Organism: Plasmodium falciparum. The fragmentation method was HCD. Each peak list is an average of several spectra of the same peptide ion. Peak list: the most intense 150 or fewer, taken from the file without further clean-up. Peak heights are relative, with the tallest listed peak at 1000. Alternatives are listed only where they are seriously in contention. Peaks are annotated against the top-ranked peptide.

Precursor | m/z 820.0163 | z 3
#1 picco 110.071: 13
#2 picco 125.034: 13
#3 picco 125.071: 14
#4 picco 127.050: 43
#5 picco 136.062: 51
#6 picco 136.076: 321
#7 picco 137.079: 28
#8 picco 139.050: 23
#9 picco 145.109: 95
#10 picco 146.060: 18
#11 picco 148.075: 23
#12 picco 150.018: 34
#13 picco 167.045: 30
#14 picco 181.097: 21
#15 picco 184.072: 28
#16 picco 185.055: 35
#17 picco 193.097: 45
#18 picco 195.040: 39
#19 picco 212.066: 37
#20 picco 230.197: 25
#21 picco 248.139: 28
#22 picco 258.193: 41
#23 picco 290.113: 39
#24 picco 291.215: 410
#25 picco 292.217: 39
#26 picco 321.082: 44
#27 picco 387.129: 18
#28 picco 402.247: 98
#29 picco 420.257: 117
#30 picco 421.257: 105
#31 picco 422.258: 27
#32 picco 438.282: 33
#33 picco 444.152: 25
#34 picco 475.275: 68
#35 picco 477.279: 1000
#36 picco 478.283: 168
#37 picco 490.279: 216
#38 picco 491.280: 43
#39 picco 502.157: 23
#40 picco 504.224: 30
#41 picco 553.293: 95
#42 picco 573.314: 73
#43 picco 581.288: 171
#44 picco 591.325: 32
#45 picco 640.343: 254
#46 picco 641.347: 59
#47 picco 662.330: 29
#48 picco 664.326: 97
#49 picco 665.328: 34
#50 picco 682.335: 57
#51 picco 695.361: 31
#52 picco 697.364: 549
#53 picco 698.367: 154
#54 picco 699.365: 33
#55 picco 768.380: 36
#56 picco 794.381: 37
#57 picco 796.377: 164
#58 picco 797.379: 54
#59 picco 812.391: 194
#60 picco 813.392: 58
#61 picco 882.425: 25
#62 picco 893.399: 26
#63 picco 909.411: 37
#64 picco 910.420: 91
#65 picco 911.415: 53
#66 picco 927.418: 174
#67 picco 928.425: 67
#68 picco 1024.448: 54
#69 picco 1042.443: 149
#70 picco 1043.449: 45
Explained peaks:
136.076 → Imm-Y
137.079 → Imm-Y isotope
145.109 → cleaved tag
230.197 → a1
258.193 → b1
291.215 → y1
292.217 → y1 isotope
402.247 → y2-H2O
420.257 → y2
477.279 → y3
478.283 → y3 isotope
553.293 → a3
581.288 → b3
640.343 → y4
641.347 → y4 isotope
664.326 → b4-H2O
665.328 → b4-H2O isotope
682.335 → b4
697.364 → y5
698.367 → y5 isotope
699.365 → y5 2nd isotope
768.380 → a5
794.381 → y6-H2O
796.377 → b5
797.379 → b5 isotope
812.391 → y6
813.392 → y6 isotope
882.425 → a6
893.399 → b6-NH3
909.411 → y7-H2O
910.420 → b6
911.415 → b6 isotope
927.418 → y7
928.425 → y7 isotope
1042.443 → y8
1043.449 → y8 isotope
Proposed sequence: [iTRAQ4plex]-IYC[Carbamidomethyl]TNNNGDGYDDDGYGEK[iTRAQ4plex]
Est. probability: 99%
Alternatives: n/a
Chemical formula: C97[13C]6H148N26[15N]2O40S; Calculated mass: 2457.0270 Da